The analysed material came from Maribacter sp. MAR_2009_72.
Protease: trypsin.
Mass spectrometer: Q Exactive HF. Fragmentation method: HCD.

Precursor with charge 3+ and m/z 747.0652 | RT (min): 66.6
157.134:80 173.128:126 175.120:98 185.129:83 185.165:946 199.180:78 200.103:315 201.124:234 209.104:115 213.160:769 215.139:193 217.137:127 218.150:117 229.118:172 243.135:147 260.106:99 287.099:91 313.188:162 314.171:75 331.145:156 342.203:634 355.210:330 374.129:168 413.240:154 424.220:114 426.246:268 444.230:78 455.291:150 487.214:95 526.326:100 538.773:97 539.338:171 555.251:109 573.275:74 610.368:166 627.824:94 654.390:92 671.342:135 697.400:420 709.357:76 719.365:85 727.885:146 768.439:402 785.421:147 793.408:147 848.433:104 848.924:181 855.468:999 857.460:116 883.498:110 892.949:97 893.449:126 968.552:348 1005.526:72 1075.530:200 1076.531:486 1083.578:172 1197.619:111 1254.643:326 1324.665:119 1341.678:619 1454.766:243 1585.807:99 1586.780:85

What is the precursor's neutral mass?
2238.174 Da = 3 × (m/z − 1.00728).

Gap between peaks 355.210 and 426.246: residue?
The spacing comes out at 71.036. That corresponds to alanine (A), residue mass 71.037.

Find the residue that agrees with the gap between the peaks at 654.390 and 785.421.
Between the peaks lies a gap of 131.031, matching methionine (M), for which the residue mass is 131.040.

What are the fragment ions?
[(157.134, "internal-LA-CO"), (185.129, "internal-LA"), (185.165, "a2"), (200.103, "internal-AQ"), (201.124, "y2-NH3"), (209.104, "internal-AH"), (213.160, "b2"), (215.139, "internal-EL-CO"), (218.150, "y2"), (229.118, "internal-VE"), (243.135, "internal-EL"), (260.106, "internal-QM"), (287.099, "internal-GND"), (313.188, "internal-LAQ"), (314.171, "internal-ELA"), (331.145, "internal-AQM"), (342.203, "b3"), (355.210, "y3"), (374.129, "internal-SGND"), (413.240, "internal-VELA"), (426.246, "y4"), (444.230, "internal-LAQM"), (455.291, "b4"), (526.326, "b5"), (539.338, "y5"), (610.368, "y6"), (627.824, "y13++"), (654.390, "b6"), (671.342, "y14++"), (697.400, "y7"), (719.365, "y15-NH3++"), (727.885, "y15++"), (768.439, "y8"), (785.421, "b7"), (793.408, "y16++"), (848.433, "y17-H2O++"), (848.924, "y17-NH3++"), (855.468, "y9"), (892.949, "y18++"), (893.449, "y18++ iso1"), (968.552, "y10"), (1083.578, "y11"), (1197.619, "y12"), (1254.643, "y13"), (1324.665, "y14-NH3"), (1341.678, "y14"), (1454.766, "y15"), (1585.807, "y16")]

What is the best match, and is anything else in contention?
IVELAQMLSGNDLSASALAHAK
Confidence in the match: 99%

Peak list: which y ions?
y2, y3, y4, y5, y6, y7, y8, y9, y10, y11, y12, y13, y14, y15, y16 and y18.

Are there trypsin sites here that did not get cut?
No site was missed.

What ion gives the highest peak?
The ion observed at m/z 855.468 is y9. It represents the last 9 residues (SASALAHAK), charge 1+.